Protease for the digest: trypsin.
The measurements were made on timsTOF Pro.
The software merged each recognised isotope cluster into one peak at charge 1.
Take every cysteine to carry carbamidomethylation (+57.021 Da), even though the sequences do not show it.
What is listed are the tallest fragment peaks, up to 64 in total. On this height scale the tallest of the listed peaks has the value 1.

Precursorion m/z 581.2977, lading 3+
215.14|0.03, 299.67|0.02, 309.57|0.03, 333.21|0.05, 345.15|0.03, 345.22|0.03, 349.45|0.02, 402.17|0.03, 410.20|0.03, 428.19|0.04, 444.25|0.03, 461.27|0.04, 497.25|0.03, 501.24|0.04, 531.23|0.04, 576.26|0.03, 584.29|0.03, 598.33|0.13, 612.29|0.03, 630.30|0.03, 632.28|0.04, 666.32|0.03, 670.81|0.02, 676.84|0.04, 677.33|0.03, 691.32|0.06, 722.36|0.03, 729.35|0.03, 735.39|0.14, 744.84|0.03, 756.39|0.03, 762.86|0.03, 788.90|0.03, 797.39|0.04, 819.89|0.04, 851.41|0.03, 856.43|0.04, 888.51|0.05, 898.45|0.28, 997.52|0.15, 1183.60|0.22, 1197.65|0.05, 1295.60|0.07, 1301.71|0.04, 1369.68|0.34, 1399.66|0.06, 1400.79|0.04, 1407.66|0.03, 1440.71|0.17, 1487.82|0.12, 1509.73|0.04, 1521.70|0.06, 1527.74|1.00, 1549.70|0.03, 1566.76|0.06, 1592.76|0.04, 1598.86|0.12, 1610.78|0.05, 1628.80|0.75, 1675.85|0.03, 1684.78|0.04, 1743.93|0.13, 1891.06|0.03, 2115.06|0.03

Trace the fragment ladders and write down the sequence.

In neutral form, the 3+ precursor at m/z 581.2977 has a mass of 1740.871 Da.

Reading the y ions from the C-terminus, with water plus a proton (19.018) as the start:
y? 333.21: +314.19 = possibly K + W
y? 461.27: +128.06 = Q
y? 598.33: +137.06 = H
y? 735.39: +137.06 = H
y? 898.45: +163.06 = Y
y? 997.52: +99.07 = V
y? 1183.60: +186.08 = W
y? 1369.68: +186.08 = W
y? 1440.71: +71.03 = A
y? 1527.74: +87.03 = S
y? 1628.80: +101.06 = T
MH+ exceeds the last y ion by 113.08, corresponding to L/I

Result: LTSAWWVYHHQ<gap 314.19>, incomplete where a mass is shown. L = Leu or Ile.

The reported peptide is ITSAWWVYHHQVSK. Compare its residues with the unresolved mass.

Gap 314.19 -> VSK (314.195)
Its calculated mass is 1740.874 Da, and the precursor gives 1740.871.

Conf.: 0.99
Identified fragments: 333.21 -> y3 +VSK | 461.27 -> y4 +Q | 598.33 -> y5 +H | 299.67 -> y5++ | 735.39 -> y6 +H | 898.45 -> y7 +Y | 997.52 -> y8 +V | 1183.60 -> y9 +W | 1369.68 -> y10 +W | 1440.71 -> y11 +A | 1527.74 -> y12 +S | 1628.80 -> y13 +T | 215.14 -> b2 +IT | 444.25 -> y4-NH3 | 676.84 -> y10-NH3++ | 1509.73 -> y12-H2O | 1610.78 -> y13-H2O | 345.15 -> int. SAW | 531.23 -> int. SAWW